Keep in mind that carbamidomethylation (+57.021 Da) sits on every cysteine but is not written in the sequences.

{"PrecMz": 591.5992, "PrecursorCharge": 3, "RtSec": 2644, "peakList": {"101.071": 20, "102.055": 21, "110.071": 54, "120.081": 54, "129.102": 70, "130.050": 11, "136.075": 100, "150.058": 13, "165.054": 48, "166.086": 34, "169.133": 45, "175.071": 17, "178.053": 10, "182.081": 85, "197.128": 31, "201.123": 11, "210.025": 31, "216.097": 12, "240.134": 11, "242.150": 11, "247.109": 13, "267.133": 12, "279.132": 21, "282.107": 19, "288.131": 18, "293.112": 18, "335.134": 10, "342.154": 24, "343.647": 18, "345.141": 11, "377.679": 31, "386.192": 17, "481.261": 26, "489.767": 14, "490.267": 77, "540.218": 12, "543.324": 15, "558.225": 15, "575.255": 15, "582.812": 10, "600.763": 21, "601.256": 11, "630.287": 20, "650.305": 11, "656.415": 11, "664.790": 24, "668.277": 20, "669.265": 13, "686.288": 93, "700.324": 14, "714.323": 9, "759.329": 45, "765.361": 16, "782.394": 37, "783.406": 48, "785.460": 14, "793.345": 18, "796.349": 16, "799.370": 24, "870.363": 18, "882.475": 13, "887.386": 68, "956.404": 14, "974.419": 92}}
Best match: FGHSEQISQERYQ[Deamidated]Y
Posterior probability: 98%
PTMs: deamidation on Q13
Theoretical neutral mass: 1771.7802 Da
Explained intensity: 51%
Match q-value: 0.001
Organism: Homo sapiens
Order not fixed by the main ion series: F1-H3, S4-E5, Y12-Q13
Annotation: 101.071 = immonium Q, 102.055 = immonium E, 110.071 = immonium H, 120.081 = immonium F, 136.075 = immonium Y, 182.081 = y1, 201.123 = int IS, 216.097 = int SQ, 242.150 = int QI, 293.112 = y2-H2O, 335.134 = b6-NH3²⁺, 342.154 = b3, 343.647 = b6²⁺, 345.141 = int SEQ, 540.218 = b5-H2O, 558.225 = b5, 630.287 = y4, 650.305 = b11²⁺, 668.277 = b6-H2O, 669.265 = b6-NH3, 686.288 = b6, 759.329 = y5, 799.370 = b7, 870.363 = y6-NH3, 887.386 = y6, 956.404 = y7-H2O, 974.419 = y7

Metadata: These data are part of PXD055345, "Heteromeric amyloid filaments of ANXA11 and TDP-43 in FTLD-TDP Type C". Sample origin: Homo sapiens. Conditions of this sample: material: prefrontal cortex, sarkosyl-insoluble filament extract; clinical group: FTLD-TDP type C; extract: sarkosyl-insoluble, chymotrypsin digest; fraction: 2. Peptides were generated by digestion with chymotrypsin. Mass spectrometer: Q Exactive Plus. Fragmentation method: HCD.